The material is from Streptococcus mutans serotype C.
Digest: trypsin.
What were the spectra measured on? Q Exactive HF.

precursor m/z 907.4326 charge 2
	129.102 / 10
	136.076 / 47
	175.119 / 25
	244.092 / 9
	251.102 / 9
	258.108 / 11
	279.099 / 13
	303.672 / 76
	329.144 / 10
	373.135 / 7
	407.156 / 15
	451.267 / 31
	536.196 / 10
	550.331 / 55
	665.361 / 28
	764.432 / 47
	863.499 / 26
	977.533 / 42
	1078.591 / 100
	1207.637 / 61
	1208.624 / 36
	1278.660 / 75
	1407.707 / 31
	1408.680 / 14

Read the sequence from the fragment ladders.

At charge 2+, a precursor m/z of 907.4326 gives a neutral mass of 1812.851 Da.

y ladder, read from the C-terminal end, beginning with water plus a proton (19.018):
y1 175.119: +156.101 = R
y3 451.267: +276.148 = possibly L/I + Y (order not shown)
y4 550.331: +99.064 = V
y5 665.361: +115.030 = D
y6 764.432: +99.071 = V
y7 863.499: +99.067 = V
y8 977.533: +114.034 = N
y9 1078.591: +101.058 = T
y10 1207.637: +129.046 = E
y11 1278.660: +71.023 = A
y12 1407.707: +129.047 = E
Delta (MH+ - last y): 406.15 = a gap that this step does not resolve

From the N-terminus, the b series, with one proton (1.007) as its origin:
b2 279.099: +278.092 = possibly D + Y, or F + M, or M + M(+15.99) (order not shown)
b3 407.156: +128.057 = Q
b4 536.196: +129.040 = E

That gives [278.092]QEAETNVVDV[276.148]R; these steps do not settle the rest.

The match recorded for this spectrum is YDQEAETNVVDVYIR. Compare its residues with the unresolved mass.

278.092 Da is YD, whose residues add up to 278.090.
276.148 Da is YI, whose residues add up to 276.147.
Total: 1812.853 Da calculated, 1812.851 Da from the precursor.

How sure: near certain, 99%
Assignments: 175.119: y1 | 451.267: y3 | 550.331: y4 | 665.361: y5 | 764.432: y6 | 863.499: y7 | 977.533: y8 | 1078.591: y9 | 1207.637: y10 | 1278.660: y11 | 1407.707: y12 | 279.099: b2 | 407.156: b3 | 536.196: b4 | 251.102: a2 | 244.092: internal-DQ | 258.108: internal-QE | 329.144: internal-QEA | 373.135: internal-DQE | 136.076: imm. Y